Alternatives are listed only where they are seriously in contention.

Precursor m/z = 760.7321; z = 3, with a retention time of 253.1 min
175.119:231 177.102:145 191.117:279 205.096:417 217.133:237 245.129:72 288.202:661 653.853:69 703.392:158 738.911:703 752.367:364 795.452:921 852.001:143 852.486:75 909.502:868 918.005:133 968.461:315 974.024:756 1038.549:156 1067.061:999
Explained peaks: 1067.061: y19^2, 795.452: y14^2, 909.502: y16^2, 974.024: y17^2, 738.911: y13^2, 205.096: b2, 703.392: y12^2, 1038.549: y18^2, 177.102: a2, 852.001: y15^2, 653.853: y11^2
Suggested sequence: FGEEDILAVIEYLRNEGGKK (probable)
Mods: none | Monoisotopic mass: 2279.1798 Da | Error: -2.3 ppm | Bonds covered: 9 of 19 | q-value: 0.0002 | From protein: Aldolase/synthase (PP_1791, Q88LY5) | Stretches of unproven order: I10-K20

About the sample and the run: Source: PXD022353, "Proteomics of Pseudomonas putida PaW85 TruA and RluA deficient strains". The sample under study is from Pseudomonas putida KT2440. Recorded for this sample: strain: PaW85 (KT2440 isogenic); material: whole cells; genotype: truA deletion; medium: M9 glucose + casamino acids; time: mid-log phase. Proteins were proteolysed with trypsin. MS/MS acquired on LTQ Orbitrap XL.